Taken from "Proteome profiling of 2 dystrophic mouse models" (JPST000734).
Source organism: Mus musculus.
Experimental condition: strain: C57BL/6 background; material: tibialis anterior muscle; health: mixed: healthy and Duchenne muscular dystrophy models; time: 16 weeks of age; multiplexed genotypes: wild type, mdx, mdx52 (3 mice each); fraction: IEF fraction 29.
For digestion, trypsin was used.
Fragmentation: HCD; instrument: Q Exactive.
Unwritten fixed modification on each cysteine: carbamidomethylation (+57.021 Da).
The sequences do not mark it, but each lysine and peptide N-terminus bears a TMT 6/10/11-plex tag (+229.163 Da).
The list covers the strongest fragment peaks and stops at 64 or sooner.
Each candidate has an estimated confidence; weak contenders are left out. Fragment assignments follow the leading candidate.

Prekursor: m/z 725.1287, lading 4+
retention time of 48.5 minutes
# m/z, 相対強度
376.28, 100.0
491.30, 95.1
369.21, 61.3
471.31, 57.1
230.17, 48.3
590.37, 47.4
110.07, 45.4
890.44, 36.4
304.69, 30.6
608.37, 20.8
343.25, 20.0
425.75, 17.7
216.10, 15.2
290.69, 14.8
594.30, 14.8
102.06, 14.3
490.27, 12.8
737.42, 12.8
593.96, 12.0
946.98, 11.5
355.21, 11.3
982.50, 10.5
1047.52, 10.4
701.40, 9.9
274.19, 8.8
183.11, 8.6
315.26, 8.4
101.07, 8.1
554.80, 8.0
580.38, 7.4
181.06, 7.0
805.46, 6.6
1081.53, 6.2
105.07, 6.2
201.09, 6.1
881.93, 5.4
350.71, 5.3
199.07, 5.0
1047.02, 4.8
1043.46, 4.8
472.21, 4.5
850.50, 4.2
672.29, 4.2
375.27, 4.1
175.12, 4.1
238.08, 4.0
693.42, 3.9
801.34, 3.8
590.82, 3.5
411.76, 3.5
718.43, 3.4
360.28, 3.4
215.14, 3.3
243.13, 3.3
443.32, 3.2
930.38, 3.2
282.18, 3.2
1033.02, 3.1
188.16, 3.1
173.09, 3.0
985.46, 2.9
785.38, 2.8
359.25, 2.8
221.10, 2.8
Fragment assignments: 101.07 is imm(Q); 102.06 is imm(E); 110.07 is imm(H); 173.09 is internal EA-CO; 201.09 is internal EA; 215.14 is internal EL-CO; 216.10 is internal SQ; 230.17 is whole tag; 243.13 is internal EL; 304.69 is b3²⁺; 315.26 is a1; 343.25 is b1; 359.25 is y1-NH3; 369.21 is b4²⁺; 376.28 is y1; 425.75 is b5²⁺; 443.32 is a2; 471.31 is b2; 472.21 is internal ERAD; 490.27 is b6²⁺; 491.30 is y2; 554.80 is b7²⁺; 580.38 is a3; 590.37 is y3; 593.96 is b13³⁺; 594.30 is b13³⁺ iso1; 608.37 is b3; 701.40 is y4-NH3; 718.43 is y4; 737.42 is b4; 805.46 is y5; 850.50 is b5; 881.93 is b13-NH3²⁺; 890.44 is b13²⁺; 946.98 is b14²⁺; 982.50 is b15²⁺; 1047.02 is b16²⁺; 1047.52 is b16²⁺ iso1; 1081.53 is b17-H2O²⁺
Best candidate: IQHELEEAEERADIAESQVN[+0.9840]K
How sure: toss-up
Runners-up: LQHELEEAEERADIAESQVN[+0.9840]K, toss-up
The I/L forms fit the peaks equally well.
Measured neutral mass: 2896.486 Da